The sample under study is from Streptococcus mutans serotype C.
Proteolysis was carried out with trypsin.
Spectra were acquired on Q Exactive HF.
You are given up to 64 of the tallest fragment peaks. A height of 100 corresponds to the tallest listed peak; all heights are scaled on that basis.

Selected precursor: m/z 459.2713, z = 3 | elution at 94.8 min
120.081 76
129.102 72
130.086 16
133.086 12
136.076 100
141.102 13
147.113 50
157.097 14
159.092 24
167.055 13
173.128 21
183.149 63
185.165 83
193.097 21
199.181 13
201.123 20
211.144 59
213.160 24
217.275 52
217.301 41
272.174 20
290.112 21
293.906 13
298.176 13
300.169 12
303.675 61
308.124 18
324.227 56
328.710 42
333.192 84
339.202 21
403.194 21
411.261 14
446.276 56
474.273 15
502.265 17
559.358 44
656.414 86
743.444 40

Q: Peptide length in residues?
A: Number of residues: 12.

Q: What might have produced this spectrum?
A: IVGYSISPILWK (99%)

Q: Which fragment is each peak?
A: immonium Y at 136.076; y5 at 656.414; y2 at 333.192; a2 at 185.165; y1-H2O at 129.102; internal-PI-CO at 183.149; internal-PI at 211.144; internal-PIL at 324.227; y3 at 446.276; y1 at 147.113; y4 at 559.358; y5²⁺ at 328.710; y6 at 743.444; immonium W at 159.092; b2 at 213.160; internal-GYS-H2O at 290.112; internal-SI-CO at 173.128; internal-SI at 201.123; internal-LW-CO at 272.174; internal-GYS at 308.124; b5-H2O at 502.265; y1-NH3 at 130.086; internal-VG at 157.097; internal-ISPI at 411.261; internal-ISP at 298.176; internal-LW at 300.169

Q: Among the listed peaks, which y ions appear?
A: y1, y2, y3, y4, y5 and y6.

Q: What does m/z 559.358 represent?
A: The annotation at m/z 559.358 is y4, which stands for the last 4 residues (ILWK), charge 1+.